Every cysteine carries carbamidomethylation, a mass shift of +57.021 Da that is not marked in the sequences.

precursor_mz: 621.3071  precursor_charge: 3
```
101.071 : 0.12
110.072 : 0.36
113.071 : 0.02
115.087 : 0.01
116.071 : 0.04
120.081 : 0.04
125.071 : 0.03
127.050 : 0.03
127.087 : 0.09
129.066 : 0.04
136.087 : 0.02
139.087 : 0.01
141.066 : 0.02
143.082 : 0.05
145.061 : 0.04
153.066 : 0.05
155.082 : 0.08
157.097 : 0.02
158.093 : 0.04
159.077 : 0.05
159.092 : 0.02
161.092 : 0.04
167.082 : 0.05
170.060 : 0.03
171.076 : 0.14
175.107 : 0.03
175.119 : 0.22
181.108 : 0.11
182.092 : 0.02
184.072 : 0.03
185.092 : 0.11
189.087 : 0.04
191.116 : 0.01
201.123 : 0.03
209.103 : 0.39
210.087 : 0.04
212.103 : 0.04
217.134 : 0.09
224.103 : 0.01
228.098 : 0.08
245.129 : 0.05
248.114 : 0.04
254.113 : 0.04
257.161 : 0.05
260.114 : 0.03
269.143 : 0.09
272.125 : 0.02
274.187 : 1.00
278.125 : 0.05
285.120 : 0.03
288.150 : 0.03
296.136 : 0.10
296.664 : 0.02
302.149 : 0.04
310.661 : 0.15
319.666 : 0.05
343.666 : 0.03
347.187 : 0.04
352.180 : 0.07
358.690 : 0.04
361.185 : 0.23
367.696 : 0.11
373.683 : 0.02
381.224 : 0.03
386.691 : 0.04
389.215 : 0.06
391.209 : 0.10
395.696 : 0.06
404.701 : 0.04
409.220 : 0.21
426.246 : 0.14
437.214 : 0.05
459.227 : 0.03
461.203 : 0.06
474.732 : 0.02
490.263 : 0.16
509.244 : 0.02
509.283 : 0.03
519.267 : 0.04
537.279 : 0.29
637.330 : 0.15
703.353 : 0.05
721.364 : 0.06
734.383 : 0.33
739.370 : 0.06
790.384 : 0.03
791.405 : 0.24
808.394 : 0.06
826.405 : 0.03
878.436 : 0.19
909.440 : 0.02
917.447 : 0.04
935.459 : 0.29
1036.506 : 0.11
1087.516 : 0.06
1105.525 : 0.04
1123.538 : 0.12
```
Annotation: immonium Q (101.071), immonium H (110.072), immonium F (120.081), int. GS-H2O (127.050), int. GP-CO (127.087), int. AS-H2O (141.066), int. GS (145.061), int. GP (155.082), y1-NH3+ (158.093), int. AS (159.077), int. TS-CO (161.092), int. TS-H2O (171.076), y1+ (175.119), a2+ (181.108), int. TS (189.087), int. SL (201.123), b2+ (209.103), int. PF-CO (217.134), int. PF (245.129), y2-NH3+ (257.161), b5++ (269.143), y2+ (274.187), b3-H2O+ (278.125), b3+ (296.136), int. GPF (302.149), b6-H2O++ (310.661), b6++ (319.666), y6-H2O++ (358.690), b7-H2O++ (361.185), y6++ (367.696), a4+ (381.224), y3+ (389.215), b4-H2O+ (391.209), b8-H2O++ (404.701), b4+ (409.220), y9-H2O++ (459.227), int. PFTD (461.203), y4+ (490.263), a5+ (509.283), b5-H2O+ (519.267), b5+ (537.279), y5+ (637.330), b7-H2O+ (721.364), y6+ (734.383), b7+ (739.370), y7+ (791.405), b8-H2O+ (808.394), b8+ (826.405), y8+ (878.436), b9-H2O+ (909.440), y9-H2O+ (917.447), y9+ (935.459), y10+ (1036.506), y11-H2O+ (1105.525), y11+ (1123.538)
What it could be:
* HASLQTTSTGSGPFTDVR (0.99)
Elemental formula: C78H124N24O29; Theoretical neutral mass: 1860.8966 Da; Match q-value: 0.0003; From protein: Fibronectin (FN1, Q28377); Residues: 273-290; Precursor neutral mass: 1860.899 Da; Stretches of unproven order: H1-A2

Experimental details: Sample: Equus caballus. Sample conditions: material: synovial fluid; extract: ProteoMiner depleted. The proteins had been digested by trypsin. Acquired on Q Exactive.